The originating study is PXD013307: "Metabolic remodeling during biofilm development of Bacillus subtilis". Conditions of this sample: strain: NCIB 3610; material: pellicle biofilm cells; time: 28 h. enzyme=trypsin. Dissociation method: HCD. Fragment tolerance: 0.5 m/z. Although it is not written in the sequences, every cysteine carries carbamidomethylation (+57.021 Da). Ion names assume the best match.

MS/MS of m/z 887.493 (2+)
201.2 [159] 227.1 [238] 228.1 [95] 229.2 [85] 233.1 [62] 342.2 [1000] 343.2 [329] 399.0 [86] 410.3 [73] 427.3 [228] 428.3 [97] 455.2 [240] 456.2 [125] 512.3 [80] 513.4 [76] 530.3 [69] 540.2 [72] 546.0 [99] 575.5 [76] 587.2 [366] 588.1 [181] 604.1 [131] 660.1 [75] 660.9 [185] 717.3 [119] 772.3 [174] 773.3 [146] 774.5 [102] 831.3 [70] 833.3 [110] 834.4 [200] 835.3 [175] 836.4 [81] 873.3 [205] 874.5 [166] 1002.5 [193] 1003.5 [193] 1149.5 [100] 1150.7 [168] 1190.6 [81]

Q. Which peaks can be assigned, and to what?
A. y5 = 587.2, y8 +TGK = 873.3, y10 +FE = 1149.5, y10 2+ = 575.5, y12 2+ +LG = 660.1, y13 2+ +I = 717.3, y15 2+ +LD = 831.3, b2 +LL = 227.1, b3 +D = 342.2, b4 +I = 455.2, a4 = 427.3, a5 = 540.2, y7 or b7 = 772.3, b9 or y9 = 1002.5, y5 M+1 = 588.1

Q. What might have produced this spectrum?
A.
1. LLDILGFETGKPSVER, very strong

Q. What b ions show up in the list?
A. b2, b3 and b4.

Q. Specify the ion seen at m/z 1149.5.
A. The ion y10 accounts for m/z 1149.5: the last 10 residues (FETGKPSVER), charge 1+.

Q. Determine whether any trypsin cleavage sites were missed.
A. It has none.

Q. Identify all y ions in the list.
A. y5, y8, y10, y12, y13 and y15.